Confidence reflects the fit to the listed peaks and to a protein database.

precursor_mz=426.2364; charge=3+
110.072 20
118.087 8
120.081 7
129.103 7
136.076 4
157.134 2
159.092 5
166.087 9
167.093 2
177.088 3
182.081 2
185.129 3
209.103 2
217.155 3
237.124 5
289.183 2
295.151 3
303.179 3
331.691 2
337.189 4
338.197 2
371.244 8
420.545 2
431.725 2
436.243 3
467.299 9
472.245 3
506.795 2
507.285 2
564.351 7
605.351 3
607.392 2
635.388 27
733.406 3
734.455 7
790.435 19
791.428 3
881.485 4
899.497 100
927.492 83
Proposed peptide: RTLPHGAGHLAF
Confidence in the match: 0.99
Mods: none
Chemical formula: C58H89N19O14
Matched intensity: 69%
Source protein: WD repeat-containing protein 46 (WDR46, O15213)
Order taken from the database: R1-L3, P4-H5
Interpreted peaks:
110.072 20 imm(H)
118.087 8 ?
120.081 7 imm(F)
129.103 7 ?
136.076 4 ?
157.134 2 internal LA-CO
159.092 5 ?
166.087 9 y1
167.093 2 ?
177.088 3 ?
182.081 2 ?
185.129 3 internal LA
209.103 2 ?
217.155 3 ?
237.124 5 y2
289.183 2 ?
295.151 3 ?
303.179 3 b5 2+
331.691 2 b6 2+
337.189 4 ?
338.197 2 ?
371.244 8 b3
420.545 2 ?
431.725 2 ?
436.243 3 ?
467.299 9 ?
472.245 3 ?
506.795 2 ?
507.285 2 ?
564.351 7 ?
605.351 3 b5
607.392 2 ?
635.388 27 ?
733.406 3 b7
734.455 7 ?
790.435 19 b8
791.428 3 ?
881.485 4 ?
899.497 100 a9
927.492 83 b9
Another precursor seems to contribute: KVAPAPAVV (2+), giving 118.087 y1, 217.155 y2, 467.299 b5, 564.351 b6, 635.388 b7, 734.455 b8

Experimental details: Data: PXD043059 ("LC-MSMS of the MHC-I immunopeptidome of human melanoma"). The sample under study is from Homo sapiens. The study maps the MHC class I immunopeptidome of human melanoma to identify tumor antigens for immunotherapy. HLA class I-bound peptides were immunopurified and sequenced by LC-MS/MS, and the peptides were identified against sample-specific databases built from RNA-sequencing. The deposited runs come from several melanoma samples (cell lines or tumor tissues), each injected once or twice, with no treatment groups. Conditions of this sample: extract: MHC class I immunoprecipitated peptides. Data were acquired on peptides that had not been treated with a protease. MS/MS acquired on orbitrap.